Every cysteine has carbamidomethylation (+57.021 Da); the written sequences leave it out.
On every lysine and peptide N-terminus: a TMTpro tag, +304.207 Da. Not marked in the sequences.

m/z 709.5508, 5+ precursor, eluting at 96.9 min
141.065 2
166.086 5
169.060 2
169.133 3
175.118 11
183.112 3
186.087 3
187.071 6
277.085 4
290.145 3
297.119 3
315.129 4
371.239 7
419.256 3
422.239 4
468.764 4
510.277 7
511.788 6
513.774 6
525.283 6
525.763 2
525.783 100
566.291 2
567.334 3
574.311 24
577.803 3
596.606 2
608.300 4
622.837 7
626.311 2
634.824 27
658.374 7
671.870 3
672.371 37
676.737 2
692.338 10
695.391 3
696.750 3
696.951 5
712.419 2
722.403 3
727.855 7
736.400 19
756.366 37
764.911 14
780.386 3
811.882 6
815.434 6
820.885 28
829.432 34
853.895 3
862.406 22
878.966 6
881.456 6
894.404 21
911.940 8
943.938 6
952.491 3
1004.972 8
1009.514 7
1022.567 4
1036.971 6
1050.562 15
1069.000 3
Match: RPQYSNPPVQGEVM(+15.99)EGADNQGAGEQGRPVR
How sure: near certain
Could also be: none
Chemical formula: C141[13C]7H236N46[15N]2O51S; Calculated monoisotopic mass: 3542.7245 Da; Error: -1.9 ppm; Bond coverage: 19 of 29; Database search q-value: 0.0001; Source protein: Y-box-binding protein 1 (YBX1, P67809); Location: 205-234; Organism: Homo sapiens; Residues the ladder does not order: R1-S5, G21-E24, Q25-R27, P28-V29
Assignments: 169.060 int. GE-H2O | 175.118 y1 | 186.087 int. QG | 187.071 int. GE | 277.085 int. M(+15.99)E | 297.119 int. QGE-H2O | 315.129 int. QGE | 371.239 y3 | 422.239 int. PPVQ | 468.764 b5++ | 513.774 y10++ | 525.783 b6++ | 567.334 y5-NH3 | 574.311 b7++ | 577.803 y11++ | 596.606 y17+++ | 608.300 int. PPVQGE | 622.837 b8++ | 626.311 y12-NH3++ | 634.824 y12++ | 672.371 b9++ | 692.338 y13++ | 695.391 y6-NH3 | 696.750 p-CH4SO^5 | 696.951 p-CH4SO^5 M+1 | 712.419 y6 | 727.855 y14++ | 736.400 b10++ | 756.366 y15++ | 764.911 b11++ | 811.882 y16-H2O++ | 820.885 y16++ | 829.432 b12++ | 862.406 y17-CH4SO++ | 878.966 b13++ | 881.456 y8-NH3 | 894.404 y17++ | 911.940 y18-CH4SO++ | 943.938 y18++ | 952.491 b14++ | 1004.972 y20-CH4SO++ | 1009.514 y10-NH3 | 1022.567 a6 | 1036.971 y20++ | 1050.562 b6

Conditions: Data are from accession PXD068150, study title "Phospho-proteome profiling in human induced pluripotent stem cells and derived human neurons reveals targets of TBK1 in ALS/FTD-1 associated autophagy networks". Sampled organism(s): Homo sapiens. Cell pellets lysed in guanidine HCl, reduced, alkylated, LysC/trypsin digested, TMTpro 18-plex labelled and pooled; TiO2 phosphopeptide enrichment with flow-through kept; high-pH reversed-phase fractionation; Orbitrap LC-MS/MS with HCD MS2. Conditions of this sample: method: TMTpro 18-plex, Orbitrap HCD MS2. Peptides were produced with trypsin as the protease. The data were collected using HCD fragmentation.